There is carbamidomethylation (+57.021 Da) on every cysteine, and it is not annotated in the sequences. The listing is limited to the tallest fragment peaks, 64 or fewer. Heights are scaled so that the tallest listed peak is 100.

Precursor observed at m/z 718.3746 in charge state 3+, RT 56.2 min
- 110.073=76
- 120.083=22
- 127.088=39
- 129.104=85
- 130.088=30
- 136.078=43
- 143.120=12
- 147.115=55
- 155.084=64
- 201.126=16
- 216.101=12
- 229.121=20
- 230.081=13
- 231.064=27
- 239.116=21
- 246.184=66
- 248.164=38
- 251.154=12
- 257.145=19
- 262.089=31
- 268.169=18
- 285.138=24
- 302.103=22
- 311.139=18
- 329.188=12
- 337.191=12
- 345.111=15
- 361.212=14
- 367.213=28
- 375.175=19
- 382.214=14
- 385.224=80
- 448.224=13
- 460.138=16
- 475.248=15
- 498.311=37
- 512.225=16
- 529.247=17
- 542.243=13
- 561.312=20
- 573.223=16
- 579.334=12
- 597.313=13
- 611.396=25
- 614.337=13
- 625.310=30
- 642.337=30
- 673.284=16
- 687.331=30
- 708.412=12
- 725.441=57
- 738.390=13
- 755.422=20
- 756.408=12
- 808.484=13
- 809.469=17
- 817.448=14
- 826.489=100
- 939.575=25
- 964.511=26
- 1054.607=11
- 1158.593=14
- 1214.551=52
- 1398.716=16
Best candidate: GPLNM(+15.99)ILDDGGDLTNLIHTK
Probability: 99%
Formula: C92H153N25O32S; Matched intensity: 72%; Bond coverage: 15 of 19; Protein match: Adenosylhomocysteinase (AHCY, P23526); Position in protein: 123-142
Peak identities: 826.49 is y7 | 129.10 is y1-H2O | 385.22 is y3 | 110.07 is immonium H | 155.08 is b2 | 725.44 is y6 | 147.12 is y1 | 1214.55 is b12 | 127.09 is a2 | 248.16 is y2 | 498.31 is y4 | 262.09 is internal-NM(+15.99) | 642.34 is b6 | 130.09 is y1-NH3 | 625.31 is b6-NH3 | 367.21 is y3-H2O | 231.06 is internal-DD | 611.40 is y5 | 939.58 is y8 | 239.12 is internal-HT | 755.42 is b7 | 229.12 is internal-LD | 375.18 is internal-LNM(+15.99) | 268.17 is b3 | 529.25 is b5 | 809.47 is y7-NH3 | 201.13 is internal-LD-CO | 512.23 is b5-NH3 | 1398.72 is y13 | 345.11 is internal-DDGG | 382.21 is b4 | 808.48 is y7-H2O | 230.08 is internal-DGG | 614.34 is a6 | 738.39 is b7-NH3 | 329.19 is internal-LTN | 708.41 is y6-NH3 | 251.15 is internal-IH | 216.10 is internal-TN | 1054.61 is y9

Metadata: This one is from Homo sapiens. Dissociation method: HCD.